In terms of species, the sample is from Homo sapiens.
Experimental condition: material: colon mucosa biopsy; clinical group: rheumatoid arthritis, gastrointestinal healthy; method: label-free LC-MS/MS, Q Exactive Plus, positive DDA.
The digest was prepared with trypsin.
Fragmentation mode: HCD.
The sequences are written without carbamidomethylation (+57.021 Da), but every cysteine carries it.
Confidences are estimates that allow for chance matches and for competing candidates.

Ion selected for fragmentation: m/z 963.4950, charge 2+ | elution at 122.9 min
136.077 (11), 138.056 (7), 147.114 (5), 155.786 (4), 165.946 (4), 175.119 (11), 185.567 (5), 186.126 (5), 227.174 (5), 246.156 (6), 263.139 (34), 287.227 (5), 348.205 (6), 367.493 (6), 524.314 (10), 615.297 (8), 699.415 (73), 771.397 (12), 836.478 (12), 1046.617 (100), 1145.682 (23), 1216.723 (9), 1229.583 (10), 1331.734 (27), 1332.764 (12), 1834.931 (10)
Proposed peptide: DSGTSFN(deam)AVPLHPNTVLR
Confidence in the match: high
Alternative assignments: none
PTMs: deamidation on N7
Molecular formula: C84H132N24O28
Theoretical neutral mass: 1924.9643 Da
Mass error: +5.8 ppm
Matched intensity: 62%
Bond coverage: 7 of 17
Protein: Zymogen granule membrane protein 16 (ZG16, O60844)
Species: Homo sapiens
Observed mass: 1924.975 Da
Interpreted peaks: [(175.119, "y1"), (699.415, "y6"), (836.478, "y7"), (1046.617, "y9"), (1145.682, "y10"), (1216.723, "y11"), (1331.734, "y12"), (348.205, "int PLH")]